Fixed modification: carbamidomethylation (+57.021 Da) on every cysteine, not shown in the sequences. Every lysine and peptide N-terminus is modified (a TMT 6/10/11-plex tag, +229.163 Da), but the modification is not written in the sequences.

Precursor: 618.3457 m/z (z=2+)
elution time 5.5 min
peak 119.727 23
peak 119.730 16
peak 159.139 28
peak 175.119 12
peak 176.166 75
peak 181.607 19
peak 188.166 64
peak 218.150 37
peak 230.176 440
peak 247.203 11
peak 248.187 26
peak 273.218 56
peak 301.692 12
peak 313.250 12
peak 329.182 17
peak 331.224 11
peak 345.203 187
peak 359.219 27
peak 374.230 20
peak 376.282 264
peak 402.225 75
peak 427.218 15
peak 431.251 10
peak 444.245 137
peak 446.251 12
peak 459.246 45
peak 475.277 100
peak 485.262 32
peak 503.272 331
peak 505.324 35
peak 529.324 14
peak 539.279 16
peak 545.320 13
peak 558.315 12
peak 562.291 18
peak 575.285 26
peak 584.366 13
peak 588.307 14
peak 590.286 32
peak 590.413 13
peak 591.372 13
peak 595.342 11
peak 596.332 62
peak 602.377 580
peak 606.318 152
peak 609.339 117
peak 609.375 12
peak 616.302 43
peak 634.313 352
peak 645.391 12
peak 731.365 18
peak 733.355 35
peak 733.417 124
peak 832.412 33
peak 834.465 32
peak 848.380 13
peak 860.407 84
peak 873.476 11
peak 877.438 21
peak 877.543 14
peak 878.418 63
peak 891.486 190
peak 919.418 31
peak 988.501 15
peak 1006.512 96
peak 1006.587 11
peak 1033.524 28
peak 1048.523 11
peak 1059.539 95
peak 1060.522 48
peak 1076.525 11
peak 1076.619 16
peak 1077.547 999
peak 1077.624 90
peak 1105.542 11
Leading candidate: DGTMPEK
Confidence: very strong
Other candidates: none in contention
PTMs: only the fixed ones
Elemental formula: C47[13C]8H92N10[15N]2O17S
Precursor mass error: +10.9 ppm
Share of listed intensity explained: 49%
Cleavages seen: 6 of 6
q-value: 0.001
Peak annotations:
m/z 345.203: b1
m/z 374.230: a2
m/z 376.282: y1
m/z 402.225: b2
m/z 446.251: y6²⁺
m/z 475.277: a3
m/z 485.262: b3-H2O
m/z 503.272: b3
m/z 505.324: y2
m/z 584.366: y3-H2O
m/z 602.377: y3
m/z 606.318: a4
m/z 609.339: precursor-H2O²⁺
m/z 616.302: b4-H2O
m/z 634.313: b4
m/z 731.365: b5
m/z 733.417: y4
m/z 832.412: a6
m/z 834.465: y5
m/z 860.407: b6
m/z 873.476: y6-H2O
m/z 891.486: y6

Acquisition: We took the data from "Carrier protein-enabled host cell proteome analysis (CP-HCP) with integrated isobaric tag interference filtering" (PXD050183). Origin (species): Escherichia coli. Sample conditions: strain: DH5-alpha; material: cell lysate digest; medium: LB broth. enzyme=trypsin. Acquired on Orbitrap Fusion with HCD.